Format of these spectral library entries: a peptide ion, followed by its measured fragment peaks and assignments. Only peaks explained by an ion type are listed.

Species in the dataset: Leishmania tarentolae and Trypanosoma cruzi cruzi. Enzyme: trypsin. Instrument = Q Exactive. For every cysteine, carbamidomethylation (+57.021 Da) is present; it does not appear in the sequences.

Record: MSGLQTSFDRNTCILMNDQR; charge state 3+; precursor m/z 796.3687
175.119 <8> (y1), 191.085 <16> (a2), 201.070 <6> (b2-H2O), 219.080 <24> (b2), 242.149 <6> (int. LQ),
258.090 <37> (b3-H2O), 276.101 <41> (b3), 303.178 <100> (y2), 361.190 <30> (a4), 386.203 <6> (int. SGLQ),
389.188 <10> (b4), 532.249 <9> (y4), 663.291 <19> (y5), 776.372 <27> (y6), 889.452 <10> (y7)
Estimated confidence: 99%

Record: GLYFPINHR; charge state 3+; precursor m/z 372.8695
86.097 <70> (imm(L/I)), 110.071 <1> (imm(H)), 112.087 <1> (imm(R-NH3)), 120.081 <34> (imm(F)), 136.076 <86> (imm(Y)),
143.118 <100> (a2), 171.113 <11> (b2), 175.119 <12> (y1), 183.149 <17> (int. PI-CO), 211.144 <5> (int. PI),
217.134 <3> (int. FP-CO), 245.128 <1> (int. FP), 283.144 <34> (int. YF-CO), 311.140 <4> (int. YF), 312.178 <3> (y2),
318.682 <6> (y5++), 325.186 <1> (int. PIN), 334.177 <1> (b3), 409.195 <3> (y3-NH3), 426.221 <19> (y3),
462.247 <1> (int. PINH), 522.278 <1> (y4-NH3), 539.305 <12> (y4), 619.337 <3> (y5-NH3), 636.358 <47> (y5),
783.424 <1> (y6)
Estimated confidence: 99%

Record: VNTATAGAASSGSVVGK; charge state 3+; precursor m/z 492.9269
129.066 <11> (int. AG), 129.102 <13> (y1-H2O), 145.097 <24> (int. TA-CO), 147.077 <14> (int. SS-CO), 147.113 <12> (y1),
173.091 <16> (int. TA), 175.071 <14> (int. SS), 186.124 <21> (a2), 197.091 <12> (b2-NH3), 204.134 <79> (y2),
214.119 <38> (b2), 216.098 <24> (int. NT), 287.135 <13> (int. NTA), 297.156 <14> (b3-H2O), 301.149 <14> (int. ATAG),
303.202 <75> (y3), 489.308 <13> (y5), 540.275 <17> (b6-H2O), 546.322 <69> (y6), 597.300 <30> (b7-H2O),
598.287 <12> (b7-NH3), 615.309 <24> (b7), 633.359 <65> (y7), 668.336 <15> (b8-H2O), 720.389 <100> (y8),
791.433 <23> (y9)
Estimated confidence: 99%